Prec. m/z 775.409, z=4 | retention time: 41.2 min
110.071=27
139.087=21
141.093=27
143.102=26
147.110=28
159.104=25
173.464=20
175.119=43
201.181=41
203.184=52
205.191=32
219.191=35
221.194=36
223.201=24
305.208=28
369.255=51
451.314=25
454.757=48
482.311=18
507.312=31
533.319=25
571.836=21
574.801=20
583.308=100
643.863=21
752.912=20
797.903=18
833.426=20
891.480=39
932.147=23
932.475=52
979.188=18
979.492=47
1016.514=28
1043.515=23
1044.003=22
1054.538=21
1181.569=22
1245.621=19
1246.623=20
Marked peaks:
y1 +R 175.12
y8²⁺ 454.76
y10²⁺ +QE 583.31
y14²⁺ 797.90
y15²⁺ +A 833.43
y19²⁺ 1043.52
y21²⁺ +FE 1181.57
b1²⁺ +(+304.21)-K(+304.21) 369.26
b3²⁺ +FE 507.31
b4²⁺ +E 571.84
b6²⁺ +GS 643.86
b8²⁺ +FA 752.91
y8-NH3 891.48
y10-NH3²⁺ 574.80
Candidates, best first:
1. (+304.21)-K(+304.21)FEEGSFANSIDQEPARPQPSR [0.90]
Modifications: an iTRAQ 8-plex tag on the N-terminus and an iTRAQ 8-plex tag on K1
Theoretical neutral mass: 3097.6042 Da
Matched intensity: 39%
Bonds covered: 9 of 21
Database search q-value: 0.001
Neutral mass: 3097.607 Da
Stretches of unproven order: F2-E3, G5-S6, N9-D12, Q13-E14, P15-S21

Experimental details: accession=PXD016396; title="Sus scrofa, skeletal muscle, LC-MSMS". Sample from Sus scrofa domesticus. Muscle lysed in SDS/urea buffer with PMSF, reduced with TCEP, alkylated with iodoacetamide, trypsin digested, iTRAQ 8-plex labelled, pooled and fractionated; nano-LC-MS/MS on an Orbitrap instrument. Sample details: run type: fraction series; strain: Duroc x Landrace x Large White crossbred; material: longissimus dorsi skeletal muscle; multiplexed diets: control (1.31% lysine), lysine deficiency (0.83% lysine), lysine rescue, pooled reference; fraction: 12. Proteins were cut into peptides with trypsin. Fragment spectra were generated by HCD and measured on Orbitrap Fusion.